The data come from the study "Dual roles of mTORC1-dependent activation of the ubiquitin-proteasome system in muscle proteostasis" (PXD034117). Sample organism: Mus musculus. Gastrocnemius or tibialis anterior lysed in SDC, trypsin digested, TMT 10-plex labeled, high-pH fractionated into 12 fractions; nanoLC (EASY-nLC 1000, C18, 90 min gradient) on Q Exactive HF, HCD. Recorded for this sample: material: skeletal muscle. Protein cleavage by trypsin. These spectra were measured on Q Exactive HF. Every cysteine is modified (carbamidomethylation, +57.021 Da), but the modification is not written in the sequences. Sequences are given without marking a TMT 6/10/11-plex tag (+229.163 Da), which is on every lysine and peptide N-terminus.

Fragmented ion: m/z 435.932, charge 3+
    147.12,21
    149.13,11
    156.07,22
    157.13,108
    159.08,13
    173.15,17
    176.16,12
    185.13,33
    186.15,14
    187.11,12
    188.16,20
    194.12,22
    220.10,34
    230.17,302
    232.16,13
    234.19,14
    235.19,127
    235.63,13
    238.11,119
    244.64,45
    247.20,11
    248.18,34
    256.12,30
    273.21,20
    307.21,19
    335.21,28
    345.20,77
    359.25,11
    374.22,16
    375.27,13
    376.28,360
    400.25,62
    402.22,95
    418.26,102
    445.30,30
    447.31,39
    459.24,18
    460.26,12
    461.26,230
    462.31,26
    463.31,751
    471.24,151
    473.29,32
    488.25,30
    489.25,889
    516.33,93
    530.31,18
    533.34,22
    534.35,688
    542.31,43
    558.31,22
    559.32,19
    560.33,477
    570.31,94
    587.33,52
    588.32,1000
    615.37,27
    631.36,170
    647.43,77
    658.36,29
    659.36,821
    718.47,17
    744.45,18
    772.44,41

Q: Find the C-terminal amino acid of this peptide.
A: Lysine (K)

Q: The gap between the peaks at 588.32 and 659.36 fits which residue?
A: The separation is 71.04, consistent with alanine (A) at residue mass 71.04.

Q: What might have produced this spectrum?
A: DGSVAIASK - confident, 99%

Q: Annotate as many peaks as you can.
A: 157.13 int AI-CO, 159.08 int AS, 185.13 int AI, 187.11 int SV, 230.17 cleaved tag, 232.16 y2^2, 345.20 b1, 359.25 y1-NH3, 374.22 a2, 376.28 y1, 402.22 b2, 445.30 y2-H2O, 461.26 a3, 463.31 y2, 471.24 b3-H2O, 489.25 b3, 516.33 y3-H2O, 534.35 y3, 560.33 a4, 570.31 b4-H2O, 588.32 b4, 631.36 a5, 647.43 y4, 659.36 b5, 718.47 y5, 744.45 a6, 772.44 b6

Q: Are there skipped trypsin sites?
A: The peptide contains none.

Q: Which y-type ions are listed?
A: y1, y2, y3, y4 and y5.

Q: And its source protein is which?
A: Succinyl-CoA:3-ketoacid coenzyme A transferase 1, mitochondrial (Oxct1, Q9D0K2), residues 177 to 185.

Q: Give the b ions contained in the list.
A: b1, b2, b3, b4, b5 and b6.